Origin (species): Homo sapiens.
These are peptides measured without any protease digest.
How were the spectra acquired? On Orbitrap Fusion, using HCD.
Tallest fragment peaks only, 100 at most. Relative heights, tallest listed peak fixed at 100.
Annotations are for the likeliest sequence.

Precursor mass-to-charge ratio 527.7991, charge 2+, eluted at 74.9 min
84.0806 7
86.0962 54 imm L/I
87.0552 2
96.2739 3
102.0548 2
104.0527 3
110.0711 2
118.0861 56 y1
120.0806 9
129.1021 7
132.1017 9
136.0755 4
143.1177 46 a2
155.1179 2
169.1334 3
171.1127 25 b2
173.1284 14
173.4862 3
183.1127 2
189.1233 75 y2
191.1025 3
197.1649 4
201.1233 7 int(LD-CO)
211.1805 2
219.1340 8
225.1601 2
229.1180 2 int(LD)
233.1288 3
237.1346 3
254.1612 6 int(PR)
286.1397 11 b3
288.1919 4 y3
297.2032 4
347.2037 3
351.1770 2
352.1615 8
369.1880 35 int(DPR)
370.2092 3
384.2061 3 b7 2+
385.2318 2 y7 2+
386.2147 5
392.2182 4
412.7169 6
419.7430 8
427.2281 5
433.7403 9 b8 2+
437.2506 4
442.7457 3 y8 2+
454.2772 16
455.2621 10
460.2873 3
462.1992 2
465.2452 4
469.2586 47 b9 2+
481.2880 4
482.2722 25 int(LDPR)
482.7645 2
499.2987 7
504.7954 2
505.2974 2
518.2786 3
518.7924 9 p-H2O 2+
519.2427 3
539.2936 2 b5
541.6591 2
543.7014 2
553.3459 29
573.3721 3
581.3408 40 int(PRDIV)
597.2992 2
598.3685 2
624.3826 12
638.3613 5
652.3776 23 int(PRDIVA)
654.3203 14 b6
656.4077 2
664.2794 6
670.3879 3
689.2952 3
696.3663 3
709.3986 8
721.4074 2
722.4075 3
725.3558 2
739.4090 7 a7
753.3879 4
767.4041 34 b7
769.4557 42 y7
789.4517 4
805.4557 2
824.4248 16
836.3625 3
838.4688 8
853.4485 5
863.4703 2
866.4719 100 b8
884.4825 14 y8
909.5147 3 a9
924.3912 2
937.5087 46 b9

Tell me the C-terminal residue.
V, that is, valine.

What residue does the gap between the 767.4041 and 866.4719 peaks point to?
Gap of 99.0678 observed, consistent with residue mass 99.0684 for valine (V).

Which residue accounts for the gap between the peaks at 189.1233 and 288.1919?
The peaks are 99.0686 apart, matching valine (V) with residue mass 99.0684.

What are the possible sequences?
GLDPRDIVAV (almost certain)

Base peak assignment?
m/z 866.4719 is labelled b8, which refers to the first 8 residues (GLDPRDIV), charge 1+.